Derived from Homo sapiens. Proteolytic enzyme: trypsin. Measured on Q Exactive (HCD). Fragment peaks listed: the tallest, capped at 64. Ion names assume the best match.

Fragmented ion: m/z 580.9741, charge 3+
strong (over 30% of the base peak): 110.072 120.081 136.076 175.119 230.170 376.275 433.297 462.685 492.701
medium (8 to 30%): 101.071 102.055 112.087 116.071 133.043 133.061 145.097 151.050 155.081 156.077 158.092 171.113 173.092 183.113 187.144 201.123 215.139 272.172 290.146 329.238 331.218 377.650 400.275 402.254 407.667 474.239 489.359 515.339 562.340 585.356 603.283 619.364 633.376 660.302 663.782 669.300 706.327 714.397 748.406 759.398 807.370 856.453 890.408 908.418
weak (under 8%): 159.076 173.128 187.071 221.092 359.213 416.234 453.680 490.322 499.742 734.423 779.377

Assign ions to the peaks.
230.17 [whole tag], 120.08 [imm(F)], 376.28 [y1], 433.30 [y2], 102.06 [imm(E)], 562.34 [y3], 474.24 [b2], 660.30 [b4], 807.37 [b5], 633.38 [y4], 890.41 [b6-H2O], 603.28 [b3], 331.22 [a1], 908.42 [b6], 734.42 [y5], 359.21 [b1], 779.38 [a5]

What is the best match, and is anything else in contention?
1. [TMT6plex]-EN[Deamidated]EGFTVTAEGK[TMT6plex] (0.99)

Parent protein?
Complement C3 (C3, P01024), residues 1326 to 1337.